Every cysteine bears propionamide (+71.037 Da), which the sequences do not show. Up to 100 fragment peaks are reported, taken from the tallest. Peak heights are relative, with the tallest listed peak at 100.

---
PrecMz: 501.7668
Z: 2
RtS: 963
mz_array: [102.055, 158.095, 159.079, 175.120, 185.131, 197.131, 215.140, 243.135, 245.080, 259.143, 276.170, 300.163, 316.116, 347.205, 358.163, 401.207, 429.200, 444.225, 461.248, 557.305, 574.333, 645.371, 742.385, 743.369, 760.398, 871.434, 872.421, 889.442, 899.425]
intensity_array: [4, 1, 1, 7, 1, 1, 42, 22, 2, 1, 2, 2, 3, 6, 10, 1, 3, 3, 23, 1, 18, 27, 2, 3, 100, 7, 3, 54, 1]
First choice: IEDALNATR
Reliability: 0.99
Formula: C41H71N13O16 | Monoisotopic mass: 1001.5142 Da | Intensity explained: 99% | Backbone bonds with an ion: 8 of 8 | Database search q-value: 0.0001 | Precursor neutral mass: 1001.519 Da
Peak identities: immonium E at 102.06, y(1)-NH3 at 158.10, y(1) at 175.12, int AL at 185.13, a(2) at 215.14, b(2) at 243.14, int ED at 245.08, y(2)-NH3 at 259.14, y(2) at 276.17, int EDA at 316.12, y(3) at 347.21, b(3) at 358.16, a(4) at 401.21, b(4) at 429.20, y(4)-NH3 at 444.23, y(4) at 461.25, y(5)-NH3 at 557.31, y(5) at 574.33, y(6) at 645.37, y(7)-H2O at 742.39, y(7)-NH3 at 743.37, y(7) at 760.40, y(8)-H2O at 871.43, y(8)-NH3 at 872.42, y(8) at 889.44

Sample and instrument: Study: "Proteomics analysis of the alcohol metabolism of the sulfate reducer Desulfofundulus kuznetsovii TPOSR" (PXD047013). In terms of species, the sample is from Desulfofundulus sp. TPOSR. Recorded for this sample: strain: TPOSR (DSM 110707); genome: GCF_011393055.1; material: cells; treatment: lactate (20 mM) as electron donor; time: mid-exponential phase. Protein digestion was performed with trypsin. Measured on Orbitrap Exploris 480 (HCD).